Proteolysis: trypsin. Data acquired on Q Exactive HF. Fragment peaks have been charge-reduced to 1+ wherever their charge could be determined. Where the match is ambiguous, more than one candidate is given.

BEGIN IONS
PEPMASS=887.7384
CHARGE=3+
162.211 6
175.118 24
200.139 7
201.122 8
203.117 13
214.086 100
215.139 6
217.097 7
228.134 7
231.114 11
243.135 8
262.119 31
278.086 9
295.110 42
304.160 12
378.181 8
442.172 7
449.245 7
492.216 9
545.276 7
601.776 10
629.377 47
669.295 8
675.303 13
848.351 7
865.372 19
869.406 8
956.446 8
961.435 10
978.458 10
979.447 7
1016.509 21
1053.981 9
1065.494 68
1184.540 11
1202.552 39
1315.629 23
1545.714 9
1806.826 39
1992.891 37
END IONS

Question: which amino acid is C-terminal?
R (arginine).

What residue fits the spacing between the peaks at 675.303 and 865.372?
The two peaks differ by 190.069; this matches tryptophan (W) with oxidation to kynurenine, residue mass 190.074.

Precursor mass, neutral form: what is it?
2660.193 Da, the result of (m/z minus 1.00728) times 3.

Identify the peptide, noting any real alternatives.
FM[Oxidation]FNIADGGFTELHSLW[Trp->Kynurenin]QNEER
Confidence: highly likely

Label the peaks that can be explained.
175.12 (y1); 200.14 (int NI-CO); 201.12 (int SL); 215.14 (int EL-CO); 228.13 (int NI); 231.11 (b2-CH4SO); 243.14 (int EL); 262.12 (int FN); 295.11 (b2); 304.16 (y2); 378.18 (b3-CH4SO); 442.17 (b3); 601.78 (y9++); 669.30 (b5); 675.30 (y5); 848.35 (y6-NH3); 865.37 (y6); 961.44 (y16++); 978.46 (y7); 1065.49 (y8); 1184.54 (y9-H2O); 1202.55 (y9); 1315.63 (y10); 1545.71 (y12); 1806.83 (y15); 1992.89 (y17)

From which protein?
Chromodomain-helicase-DNA-binding protein 4 (CHD4, Q14839), residues 1696 to 1717.

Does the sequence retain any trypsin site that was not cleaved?
No missed sites.